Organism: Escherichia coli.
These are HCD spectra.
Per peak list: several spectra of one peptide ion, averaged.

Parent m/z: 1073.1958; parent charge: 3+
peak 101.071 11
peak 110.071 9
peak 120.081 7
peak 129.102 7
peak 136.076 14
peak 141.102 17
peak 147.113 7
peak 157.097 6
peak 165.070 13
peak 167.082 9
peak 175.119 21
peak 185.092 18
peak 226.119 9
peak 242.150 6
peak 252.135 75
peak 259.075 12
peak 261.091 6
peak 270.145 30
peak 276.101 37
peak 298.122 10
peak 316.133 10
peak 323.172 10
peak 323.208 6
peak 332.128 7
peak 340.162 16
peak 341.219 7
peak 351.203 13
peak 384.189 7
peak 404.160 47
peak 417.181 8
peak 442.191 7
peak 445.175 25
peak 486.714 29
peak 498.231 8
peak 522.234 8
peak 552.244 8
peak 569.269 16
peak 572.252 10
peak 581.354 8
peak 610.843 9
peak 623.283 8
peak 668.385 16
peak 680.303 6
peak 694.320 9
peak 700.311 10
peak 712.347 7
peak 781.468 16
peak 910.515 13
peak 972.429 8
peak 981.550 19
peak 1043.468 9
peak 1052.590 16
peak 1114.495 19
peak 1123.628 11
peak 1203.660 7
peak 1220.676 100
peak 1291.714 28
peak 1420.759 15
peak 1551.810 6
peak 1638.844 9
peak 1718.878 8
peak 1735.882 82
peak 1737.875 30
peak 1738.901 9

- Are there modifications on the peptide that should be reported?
  Yes, it has oxidation on M1.

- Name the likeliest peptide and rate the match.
  1) M[Oxidation]QQPAQSNAAAPATVPSMEAPAAAEISGHIVR | 0.99

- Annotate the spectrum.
  175.12 -> y1, 581.35 -> y5, 668.39 -> y6, 781.47 -> y7, 910.52 -> y8, 981.55 -> y9, 1052.59 -> y10, 1123.63 -> y11, 1220.68 -> y12, 610.84 -> y12^2+, 1291.71 -> y13, 1420.76 -> y14, 1551.81 -> y15, 1638.84 -> y16, 1735.88 -> y17, 276.10 -> b2, 404.16 -> b3, 572.25 -> b5, 700.31 -> b6, 972.43 -> b9, 1043.47 -> b10, 1114.50 -> b11, 1203.66 -> y12-NH3, 1718.88 -> y17-NH3, 259.08 -> b2-NH3, 340.16 -> b3-CH4SO, 157.10 -> int(PS-CO), 167.08 -> int(PS-H2O), 185.09 -> int(PS), 226.12 -> int(QP), 252.14 -> int(PAT-H2O), 261.09 -> int(ME), 270.15 -> int(PAT), 298.12 -> int(PSM-H2O), 316.13 -> int(PSM), 332.13 -> int(MEA), 384.19 -> int(PAQS), 445.18 -> int(PSME), 498.23 -> int(PAQSN), 569.27 -> int(PAQSNA), 101.07 -> Q immonium, 110.07 -> H immonium